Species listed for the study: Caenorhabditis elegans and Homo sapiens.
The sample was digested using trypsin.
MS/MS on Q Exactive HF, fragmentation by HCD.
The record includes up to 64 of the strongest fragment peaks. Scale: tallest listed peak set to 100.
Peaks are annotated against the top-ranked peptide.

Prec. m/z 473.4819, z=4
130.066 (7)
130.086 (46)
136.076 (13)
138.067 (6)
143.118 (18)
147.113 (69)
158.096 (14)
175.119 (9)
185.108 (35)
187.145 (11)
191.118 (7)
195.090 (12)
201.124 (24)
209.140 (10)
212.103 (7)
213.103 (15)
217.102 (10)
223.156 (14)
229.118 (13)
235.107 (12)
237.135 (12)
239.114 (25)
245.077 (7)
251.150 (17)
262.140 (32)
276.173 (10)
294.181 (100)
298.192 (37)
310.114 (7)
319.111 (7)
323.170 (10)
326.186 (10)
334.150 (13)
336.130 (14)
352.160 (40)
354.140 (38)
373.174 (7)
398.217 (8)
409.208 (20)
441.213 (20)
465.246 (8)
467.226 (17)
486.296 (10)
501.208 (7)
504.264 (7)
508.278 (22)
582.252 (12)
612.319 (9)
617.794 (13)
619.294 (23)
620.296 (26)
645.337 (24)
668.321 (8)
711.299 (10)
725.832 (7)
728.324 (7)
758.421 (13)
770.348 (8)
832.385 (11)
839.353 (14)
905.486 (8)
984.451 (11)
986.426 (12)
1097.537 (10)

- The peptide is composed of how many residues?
  The peptide is 15 residues long.

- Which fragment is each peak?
  147.11 -> y1+ +K, 294.18 -> y2+ +F, 409.21 -> y3+ +D, 508.28 -> y4+ +V, 645.34 -> y5+ +H, 323.17 -> y5++, 758.42 -> y6+ +L, 905.49 -> y7+ +F, 501.21 -> b4+, 986.43 -> b8+, 130.09 -> y1-NH3+, 276.17 -> y2-H2O+, 235.11 -> a2+, 336.13 -> int. DTH-H2O, 352.16 -> int. HVD, 354.14 -> int. DTH, 398.22 -> int. FLH, 465.25 -> int. LHVD, 467.23 -> int. DTHI

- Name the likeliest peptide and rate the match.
  FDTHIDEQFLHVDFK
Reliability: 99%

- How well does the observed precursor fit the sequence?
  Calculated m/z 473.4810 implies an error of +1.9 ppm.